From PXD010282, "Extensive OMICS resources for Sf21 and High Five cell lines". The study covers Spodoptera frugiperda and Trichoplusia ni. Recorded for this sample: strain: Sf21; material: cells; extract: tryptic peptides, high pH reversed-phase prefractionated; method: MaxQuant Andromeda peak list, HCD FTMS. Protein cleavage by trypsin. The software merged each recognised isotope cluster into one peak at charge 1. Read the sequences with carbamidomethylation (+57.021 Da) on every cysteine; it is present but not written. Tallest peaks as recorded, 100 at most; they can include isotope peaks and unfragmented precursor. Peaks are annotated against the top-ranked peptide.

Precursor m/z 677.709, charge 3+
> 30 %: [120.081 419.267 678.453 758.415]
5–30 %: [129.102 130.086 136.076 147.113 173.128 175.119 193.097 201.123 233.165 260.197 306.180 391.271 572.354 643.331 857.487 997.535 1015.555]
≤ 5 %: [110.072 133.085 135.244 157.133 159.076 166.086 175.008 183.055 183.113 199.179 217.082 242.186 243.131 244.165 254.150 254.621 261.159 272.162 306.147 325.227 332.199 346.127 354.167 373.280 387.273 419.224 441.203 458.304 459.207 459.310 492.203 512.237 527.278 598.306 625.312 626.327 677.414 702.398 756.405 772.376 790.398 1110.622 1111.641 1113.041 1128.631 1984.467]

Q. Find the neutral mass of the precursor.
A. (m/z − 1.00728) × 3 = 2030.105 Da.

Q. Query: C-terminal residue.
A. R (arginine).

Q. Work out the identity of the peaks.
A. 175.12 -> y1 +R; 387.27 -> y3 +VL; 458.30 -> y4 +A; 572.35 -> y5 +N; 758.42 -> y7 +GE; 857.49 -> y8 +V; 1015.56 -> y10 +GT; 1128.63 -> y11 +I; 201.12 -> b2 +LS; 459.21 -> b4 +EE; 643.33 -> b6 +LA; 756.41 -> b7 +L; 997.54 -> y10-18; 1110.62 -> y11-18; 183.11 -> b2-18; 441.20 -> b4-18; 625.31 -> b6-18; 173.13 -> a2; 159.08 -> int(GT); 217.08 -> int(SE); 233.17 -> int(LF-28); 254.15 -> int(IGT-18); 261.16 -> int(LF); 272.16 -> int(IGT); 332.20 -> int(ALF); 346.13 -> int(SEE); 120.08 -> immonium F

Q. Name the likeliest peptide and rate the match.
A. LSEELALFIGTVGENAVLR - secure, 99%

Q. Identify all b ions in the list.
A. b2, b4, b6 and b7.

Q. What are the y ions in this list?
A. y1, y3, y4, y5, y7, y8, y10 and y11.

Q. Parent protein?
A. Elongation factor Ts, mitochondrial (LOC118273535, A0A9R0DAI6, Spodoptera frugiperda), residues 163 to 181 (not unique: other genes encoding it, 1).

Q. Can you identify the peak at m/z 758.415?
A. You are looking at y7 at m/z 758.415, which corresponds to the last 7 residues (GENAVLR), charge 1+.